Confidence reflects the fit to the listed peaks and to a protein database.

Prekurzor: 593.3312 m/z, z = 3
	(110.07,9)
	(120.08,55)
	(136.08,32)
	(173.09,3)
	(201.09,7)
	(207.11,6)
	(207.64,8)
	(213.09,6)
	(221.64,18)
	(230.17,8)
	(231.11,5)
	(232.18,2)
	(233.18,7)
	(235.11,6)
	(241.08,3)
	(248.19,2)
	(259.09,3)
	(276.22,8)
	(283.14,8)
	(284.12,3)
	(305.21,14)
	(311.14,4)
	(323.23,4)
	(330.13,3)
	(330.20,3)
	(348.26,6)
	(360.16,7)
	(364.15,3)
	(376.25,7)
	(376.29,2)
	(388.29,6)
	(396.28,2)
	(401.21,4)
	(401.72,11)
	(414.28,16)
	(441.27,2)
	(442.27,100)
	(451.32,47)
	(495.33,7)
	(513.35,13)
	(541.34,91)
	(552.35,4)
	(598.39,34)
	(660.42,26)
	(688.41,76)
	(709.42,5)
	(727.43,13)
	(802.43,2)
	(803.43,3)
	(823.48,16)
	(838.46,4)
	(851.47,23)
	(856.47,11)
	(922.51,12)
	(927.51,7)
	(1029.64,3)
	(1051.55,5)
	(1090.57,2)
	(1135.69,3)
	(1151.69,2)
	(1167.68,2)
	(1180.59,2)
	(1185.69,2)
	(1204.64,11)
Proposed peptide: (tmtpro)-HVFYAEEFK(tmtpro) (firm)
PTMs: a TMTpro tag on the N-terminus and a TMTpro tag on K9
Monoisotopic mass: 1776.9696 Da
Error: +1.2 ppm
Intensity explained: 83%
Cleavages seen: 8 of 8
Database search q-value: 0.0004
Precursor neutral mass: 1776.972 Da
Order taken from the database: none
Fragment ions:
b1 442.27
b2 541.34
b3 688.41
imm(F) 120.08
y1 451.32
y2 598.39
imm(Y) 136.08
a3 660.42
b4 851.47
b1++ 221.64
a1 414.28
a4 823.48
tag ion 305.21
y3 727.43
a2 513.35
b5 922.51
y4 856.47
imm(H) 110.07
int FY-CO 283.14
y5 927.51
int AE 201.09
int YA-CO 207.11
int YA 235.11
b6 1051.55
y3-H2O 709.42
y4-H2O 838.46
int FY 311.14
int AE-CO 173.09
int YAE 364.15
int EE 259.09
int EE-H2O 241.08
int AEE 330.13
y6 1090.57
b7 1180.59

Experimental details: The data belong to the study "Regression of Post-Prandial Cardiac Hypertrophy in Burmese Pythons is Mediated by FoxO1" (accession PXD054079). The sample under study is from Python bivittatus. Experimental condition: material: heart ventricle tissue; mixed: pooled feeding timepoints (TMT multiplex). Proteolysis was carried out with trypsin. Acquired on Q Exactive HF-X. Note that fragments of known charge are reported as if singly charged.